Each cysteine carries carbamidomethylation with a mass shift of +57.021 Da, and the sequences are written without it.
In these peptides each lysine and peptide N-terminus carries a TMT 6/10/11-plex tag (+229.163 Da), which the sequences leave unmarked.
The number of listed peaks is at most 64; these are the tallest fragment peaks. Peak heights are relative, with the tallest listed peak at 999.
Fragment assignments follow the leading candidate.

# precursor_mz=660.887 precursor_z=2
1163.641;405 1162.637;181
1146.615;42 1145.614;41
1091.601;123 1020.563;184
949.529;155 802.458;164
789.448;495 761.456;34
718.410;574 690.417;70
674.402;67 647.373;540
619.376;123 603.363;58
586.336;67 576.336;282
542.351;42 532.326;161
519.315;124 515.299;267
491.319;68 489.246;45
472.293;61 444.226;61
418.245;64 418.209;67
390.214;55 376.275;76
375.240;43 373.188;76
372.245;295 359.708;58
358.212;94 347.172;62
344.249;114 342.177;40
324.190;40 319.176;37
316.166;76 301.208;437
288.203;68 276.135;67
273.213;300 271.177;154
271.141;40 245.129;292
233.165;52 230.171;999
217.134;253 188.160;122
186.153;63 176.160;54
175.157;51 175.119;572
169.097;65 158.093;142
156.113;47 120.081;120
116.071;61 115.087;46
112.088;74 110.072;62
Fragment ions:
ion	m/z
imm. R-17	112.088
imm. F	120.081
y1-17	158.093
internal-AP	169.097
y1	175.119
internal-PF-28	217.134
tag ion	230.171
internal-PF	245.129
internal-GAAA	271.141
y2-17	271.177
a1	273.213
internal-AFG	276.135
y2	288.203
b1	301.208
internal-APF	316.166
a2	344.249
internal-AFGA	347.172
internal-PFL	358.212
b2	372.245
y3-17	418.245
a3	491.319
y4-17	515.299
b3	519.315
y4	532.326
b4	576.336
y5-17	586.336
y5	603.363
a5	619.376
b5	647.373
y6	674.402
a6	690.417
b6	718.410
a7	761.456
b7	789.448
y8	802.458
y9	949.529
y10	1020.563
Possible identities:
- AAFGAAAPFLR: almost certain
Mods: only the fixed ones
Share of listed intensity explained: 79%
Cleavages seen: 9 of 10
From protein: Myosin-7 (Myh7, Q91Z83)
Protein's organism: Mus musculus
Termini: one end was not made by the enzyme
Order not shown by the fragments: P8-F9

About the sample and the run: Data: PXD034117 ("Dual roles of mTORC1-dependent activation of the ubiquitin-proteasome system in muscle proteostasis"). Sample: Mus musculus. Sample conditions: material: skeletal muscle. The digest was prepared with trypsin. Analysis was carried out on Q Exactive HF.